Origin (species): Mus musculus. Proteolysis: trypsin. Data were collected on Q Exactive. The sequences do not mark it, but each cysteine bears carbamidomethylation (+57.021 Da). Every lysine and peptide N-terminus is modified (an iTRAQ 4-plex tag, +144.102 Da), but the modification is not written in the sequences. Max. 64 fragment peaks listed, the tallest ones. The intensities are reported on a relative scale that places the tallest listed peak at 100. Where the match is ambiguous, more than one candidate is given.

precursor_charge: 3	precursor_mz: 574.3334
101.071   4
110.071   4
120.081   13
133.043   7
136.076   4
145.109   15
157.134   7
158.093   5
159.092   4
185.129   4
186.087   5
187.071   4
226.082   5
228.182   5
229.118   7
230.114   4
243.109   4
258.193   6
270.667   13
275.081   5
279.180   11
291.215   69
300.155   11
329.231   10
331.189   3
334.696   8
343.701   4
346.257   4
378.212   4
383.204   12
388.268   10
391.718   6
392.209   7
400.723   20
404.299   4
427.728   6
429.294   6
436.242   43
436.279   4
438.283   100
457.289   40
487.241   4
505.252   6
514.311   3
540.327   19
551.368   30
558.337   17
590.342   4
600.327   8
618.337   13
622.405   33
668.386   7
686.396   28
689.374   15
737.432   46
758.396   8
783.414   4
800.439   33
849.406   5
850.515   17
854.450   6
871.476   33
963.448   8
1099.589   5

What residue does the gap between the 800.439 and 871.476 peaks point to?
The two peaks differ by 71.037; this matches alanine (A), residue mass 71.037.

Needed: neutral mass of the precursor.
1719.978 Da, found by subtracting 1.00728 from the m/z and multiplying the difference by 3.

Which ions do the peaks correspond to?
438.283 [y2]; 291.215 [y1]; 737.432 [y5]; 457.289 [b3]; 871.476 [b7]; 622.405 [y4]; 800.439 [b6]; 551.368 [y3]; 686.396 [b5]; 540.327 [b4-H2O]; 850.515 [y6]; 558.337 [b4]; 145.109 [intact tag]; 120.081 [immonium F]; 300.155 [internal ALD]; 329.231 [b2]; 668.386 [b5-H2O]; 229.118 [internal LD]; 157.134 [internal AL-CO]; 258.193 [b1]; 429.294 [a3]; 854.450 [b7-NH3]; 1099.589 [b9]; 158.093 [internal NA-CO]; 186.087 [internal NA]; 783.414 [b6-NH3]; 101.071 [immonium Q]; 187.071 [internal DA]; 230.114 [internal QT]; 243.109 [internal QN]; 185.129 [internal AL]

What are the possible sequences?
1. LAQTQNALDALFK - 99%

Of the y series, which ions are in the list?
y1, y2, y3, y4, y5 and y6.

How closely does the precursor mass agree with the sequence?
m/z calculated: 574.3327. Resulting error: +1.2 ppm.

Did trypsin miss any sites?
No missed sites.